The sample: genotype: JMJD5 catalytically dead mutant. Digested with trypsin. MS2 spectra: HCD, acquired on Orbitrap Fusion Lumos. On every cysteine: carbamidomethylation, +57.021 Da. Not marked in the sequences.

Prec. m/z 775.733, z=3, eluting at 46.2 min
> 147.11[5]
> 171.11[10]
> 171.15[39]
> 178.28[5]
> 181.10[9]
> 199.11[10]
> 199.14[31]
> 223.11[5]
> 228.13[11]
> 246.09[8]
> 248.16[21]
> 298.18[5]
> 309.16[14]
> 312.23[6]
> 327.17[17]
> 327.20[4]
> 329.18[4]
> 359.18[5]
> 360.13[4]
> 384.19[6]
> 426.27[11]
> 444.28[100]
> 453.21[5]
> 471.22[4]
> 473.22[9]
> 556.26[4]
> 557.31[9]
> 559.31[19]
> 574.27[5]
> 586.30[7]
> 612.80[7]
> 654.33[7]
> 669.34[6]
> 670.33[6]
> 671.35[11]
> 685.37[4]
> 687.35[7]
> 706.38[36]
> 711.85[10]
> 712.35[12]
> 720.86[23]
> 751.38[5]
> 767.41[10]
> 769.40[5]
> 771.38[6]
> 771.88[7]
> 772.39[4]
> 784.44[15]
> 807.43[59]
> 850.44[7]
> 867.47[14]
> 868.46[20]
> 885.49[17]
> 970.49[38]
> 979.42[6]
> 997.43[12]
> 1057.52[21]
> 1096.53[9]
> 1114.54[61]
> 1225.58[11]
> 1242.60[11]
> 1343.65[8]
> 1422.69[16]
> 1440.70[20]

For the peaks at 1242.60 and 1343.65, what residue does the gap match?
Gap of 101.05 observed, consistent with residue mass 101.05 for threonine (T).

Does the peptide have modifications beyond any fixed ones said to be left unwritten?
Nope.

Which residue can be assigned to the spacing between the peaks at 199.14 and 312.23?
The distance between the peaks is 113.09, which fits the residue mass of leucine or isoleucine (L/I), 113.08.

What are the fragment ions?
y1 = 147.11 | y2 = 248.16 | y4 = 444.28 | y5 = 559.31 | y6 = 706.38 | y7 = 807.43 | y8 = 970.49 | y9 = 1057.52 | y10 = 1114.54 | y11 = 1242.60 | y12 = 1343.65 | y13 = 1440.70 | y13(2+) = 720.86 | y14(2+) = 771.38 | b2 = 199.14 | b3 = 312.23 | b4 = 426.27 | b5 = 557.31 | b6 = 671.35 | b7 = 784.44 | b8 = 885.49 | y10-H2O = 1096.53 | y11-NH3 = 1225.58 | y11-H2O(2+) = 612.80 | y13-H2O = 1422.69 | y13-H2O(2+) = 711.85 | b6-NH3 = 654.33 | b7-NH3 = 767.41 | b8-H2O = 867.47 | b8-NH3 = 868.46 | a2 = 171.15 | TP-CO internal = 171.11 | TP-H2O internal = 181.10 | TP internal = 199.11 | LN internal = 228.13 | NM internal = 246.09 | PVT internal = 298.18 | PTQ-H2O internal = 309.16 | PTQ internal = 327.17 | VLN internal = 327.20 | NLT internal = 329.18 | LNM internal = 359.18 | NMN internal = 360.13 | PTQG internal = 384.19 | PTQGS internal = 471.22 | LNMN internal = 473.22 | y13-H2O(2+)+i = 712.35 | y14(2+)+i = 771.88

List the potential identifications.
1) VVLNMNLTPTQGSYTFDPVTK, probability 99%

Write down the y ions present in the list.
y1, y2, y4, y5, y6, y7, y8, y9, y10, y11, y12, y13 and y14.

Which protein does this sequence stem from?
AP-3 complex subunit mu-1 (AP3M1, Q9Y2T2, Homo sapiens), residues 317 to 337; number of other genes with the same peptide: 1.

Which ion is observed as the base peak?
At m/z 444.28: y4, corresponding to the last 4 residues (PVTK), charge 1+.

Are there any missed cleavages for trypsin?
No missed cleavages.